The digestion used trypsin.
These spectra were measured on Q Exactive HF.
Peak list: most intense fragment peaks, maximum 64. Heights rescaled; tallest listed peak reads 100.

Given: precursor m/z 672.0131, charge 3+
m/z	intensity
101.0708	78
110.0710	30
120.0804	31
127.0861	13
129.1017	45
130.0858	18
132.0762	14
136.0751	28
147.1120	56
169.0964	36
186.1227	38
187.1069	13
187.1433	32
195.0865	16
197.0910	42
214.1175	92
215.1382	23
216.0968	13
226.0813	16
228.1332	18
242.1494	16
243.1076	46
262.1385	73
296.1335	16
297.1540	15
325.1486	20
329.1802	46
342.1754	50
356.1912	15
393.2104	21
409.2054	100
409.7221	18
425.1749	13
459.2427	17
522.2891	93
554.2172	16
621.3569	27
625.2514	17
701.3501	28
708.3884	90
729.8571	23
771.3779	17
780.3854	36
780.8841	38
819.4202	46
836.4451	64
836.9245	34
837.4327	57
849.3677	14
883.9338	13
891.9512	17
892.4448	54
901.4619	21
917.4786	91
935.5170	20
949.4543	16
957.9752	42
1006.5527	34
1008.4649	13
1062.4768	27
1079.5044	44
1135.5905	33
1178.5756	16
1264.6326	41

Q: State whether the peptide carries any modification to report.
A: Nope.

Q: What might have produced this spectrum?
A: VNQLTGHEEAVQSVLFDK (confidence 0.99)

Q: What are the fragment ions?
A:
147.1120	y1
262.1385	y2
409.2054	y3
522.2891	y4
621.3569	y5
708.3884	y6
836.4451	y7
935.5170	y8
1006.5527	y9
1135.5905	y10
1264.6326	y11
701.3501	y12^2
729.8571	y13^2
780.3854	y14^2
836.9245	y15^2
957.9752	y17^2
214.1175	b2
342.1754	b3
1008.4649	b9
1079.5044	b10
1178.5756	b11
129.1017	y1-18
130.0858	y1-17
819.4202	y7-17
409.7221	y7-18^2
771.3779	y14-18^2
891.9512	y16-18^2
892.4448	y16-17^2
949.4543	y17-17^2
197.0910	b2-17
325.1486	b3-17
1062.4768	b10-17
186.1227	a2
169.0964	internal-SV-18
187.1069	internal-SV
187.1433	internal-LT-28
195.0865	internal-GH
215.1382	internal-LT
216.0968	internal-QS
228.1332	internal-VQ
242.1494	internal-QL
243.1076	internal-NQ
296.1335	internal-TGH
356.1912	internal-NQL
425.1749	internal-TGHE
101.0708	imm. Q
110.0710	imm. H
120.0804	imm. F
780.8841	y14^2+i
837.4327	y15^2+i

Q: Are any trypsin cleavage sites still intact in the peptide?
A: No site was missed.

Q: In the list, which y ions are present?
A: y1, y2, y3, y4, y5, y6, y7, y8, y9, y10, y11, y12, y13, y14, y15 and y17.

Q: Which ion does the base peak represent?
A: m/z: 409.2054 | Ion: y3 | Description: the last 3 residues (FDK), charge 1+